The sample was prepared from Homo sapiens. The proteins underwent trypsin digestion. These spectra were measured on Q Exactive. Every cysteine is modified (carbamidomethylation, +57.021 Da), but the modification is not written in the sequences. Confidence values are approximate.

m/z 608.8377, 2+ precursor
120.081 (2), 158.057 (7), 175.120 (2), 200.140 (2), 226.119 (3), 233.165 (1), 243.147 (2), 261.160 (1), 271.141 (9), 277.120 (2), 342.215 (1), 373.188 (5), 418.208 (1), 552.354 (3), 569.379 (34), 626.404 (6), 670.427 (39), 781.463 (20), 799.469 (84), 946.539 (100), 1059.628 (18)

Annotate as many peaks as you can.
F immonium 120.081 | b1 158.057 | y1 175.120 | LF-CO internal 233.165 | a2 243.147 | LF internal 261.160 | b2 271.141 | FE internal 277.120 | y3-NH3 342.215 | b3 418.208 | y5-NH3 552.354 | y5 569.379 | y6 670.427 | y7-H2O 781.463 | y7 799.469 | y8 946.539 | y9 1059.628

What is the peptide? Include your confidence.
[Carbamyl]-NLFETPILAR
Confidence: very likely